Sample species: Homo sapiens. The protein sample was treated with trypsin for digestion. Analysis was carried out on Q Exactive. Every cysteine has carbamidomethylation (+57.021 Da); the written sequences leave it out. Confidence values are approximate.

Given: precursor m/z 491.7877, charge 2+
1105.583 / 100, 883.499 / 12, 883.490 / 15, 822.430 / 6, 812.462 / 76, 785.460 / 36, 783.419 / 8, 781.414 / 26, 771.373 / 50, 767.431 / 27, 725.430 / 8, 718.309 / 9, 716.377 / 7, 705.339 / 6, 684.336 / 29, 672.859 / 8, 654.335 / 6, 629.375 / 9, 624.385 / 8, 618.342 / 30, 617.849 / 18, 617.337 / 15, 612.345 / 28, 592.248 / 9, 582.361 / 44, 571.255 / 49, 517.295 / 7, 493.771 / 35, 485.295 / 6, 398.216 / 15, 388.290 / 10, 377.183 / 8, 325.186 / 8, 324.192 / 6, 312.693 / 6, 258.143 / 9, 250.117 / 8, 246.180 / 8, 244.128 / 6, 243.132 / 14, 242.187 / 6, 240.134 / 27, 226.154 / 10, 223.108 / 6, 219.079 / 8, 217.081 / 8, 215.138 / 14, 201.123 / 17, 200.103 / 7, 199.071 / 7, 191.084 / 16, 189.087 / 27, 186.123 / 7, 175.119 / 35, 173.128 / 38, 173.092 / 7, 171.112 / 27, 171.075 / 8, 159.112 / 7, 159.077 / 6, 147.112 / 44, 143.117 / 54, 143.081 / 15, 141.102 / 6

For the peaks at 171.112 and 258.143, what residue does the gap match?
The step is 87.031; serine (S) has residue mass 87.032 and matches it.

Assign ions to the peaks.
| m/z | ion |
|---|---|
| 147.112 | y(1) +K |
| 398.216 | y(3) +HN |
| 612.345 | y(5) +TL |
| 725.430 | y(6) +L |
| 812.462 | y(7) +S |
| 883.499 | y(8) +A |
| 171.112 | b(2) +VA |
| 258.143 | b(3) +S |
| 244.128 | y(2)-17 |
| 240.134 | b(3)-18 |
| 143.117 | a(2) |

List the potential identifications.
#1 VASLTLHNK: 99%

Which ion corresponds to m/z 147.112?
The ion observed at m/z 147.112 is y(1). It represents the last residue (K), charge 1+.

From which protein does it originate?
Ankycorbin (RAI14, Q9P0K7), residues 356 to 364.

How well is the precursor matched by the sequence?
The error is +0.1 ppm, given a calculated m/z of 491.7876.